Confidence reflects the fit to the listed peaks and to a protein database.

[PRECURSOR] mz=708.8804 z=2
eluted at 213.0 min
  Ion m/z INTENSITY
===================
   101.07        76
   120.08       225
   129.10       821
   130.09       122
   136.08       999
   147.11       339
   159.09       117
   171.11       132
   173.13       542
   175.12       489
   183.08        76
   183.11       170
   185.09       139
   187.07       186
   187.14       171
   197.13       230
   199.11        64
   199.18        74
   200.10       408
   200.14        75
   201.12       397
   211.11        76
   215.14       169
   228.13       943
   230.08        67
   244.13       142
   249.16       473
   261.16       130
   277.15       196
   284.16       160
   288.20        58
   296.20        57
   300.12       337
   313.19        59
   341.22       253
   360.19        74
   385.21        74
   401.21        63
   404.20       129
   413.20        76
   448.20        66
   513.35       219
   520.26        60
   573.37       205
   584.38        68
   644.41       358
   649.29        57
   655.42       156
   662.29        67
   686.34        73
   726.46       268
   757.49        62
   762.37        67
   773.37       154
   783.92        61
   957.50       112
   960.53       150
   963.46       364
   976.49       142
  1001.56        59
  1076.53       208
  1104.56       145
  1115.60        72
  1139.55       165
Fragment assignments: y1 147.11, y2 261.16, y4 520.26, y5 649.29, y6 762.37, y8 963.46, y9 1076.53, b2 228.13, b3 341.22, y1-H2O 129.10, y1-NH3 130.09, y2-NH3 244.13, b2-NH3 211.11, a2 200.14
Ranked matches:
1. LNIISNLEC(+57.02)VNK 0.99
Monoisotopic mass: 1415.7443 Da; Precursor mass error: +1.4 ppm; Share of listed intensity explained: 29%; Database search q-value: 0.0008; From protein: Phosphatase PP2A regulatory subunit A/Splicing factor 3B subunit 1-like HEAT repeat domain-containing protein (TRIADDRAFT_35913, B3RW79); Location: 382-393; Residues whose order the peaks leave open: L1-N2, S5-N6, C9-V10

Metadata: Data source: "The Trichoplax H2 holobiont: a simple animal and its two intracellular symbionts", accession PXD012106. Sample: Trichoplax sp. H2. Recorded for this sample: material: whole animals. Proteins were cut into peptides with trypsin. The peptide ions were fragmented by HCD; the mass spectrometer was Q Exactive.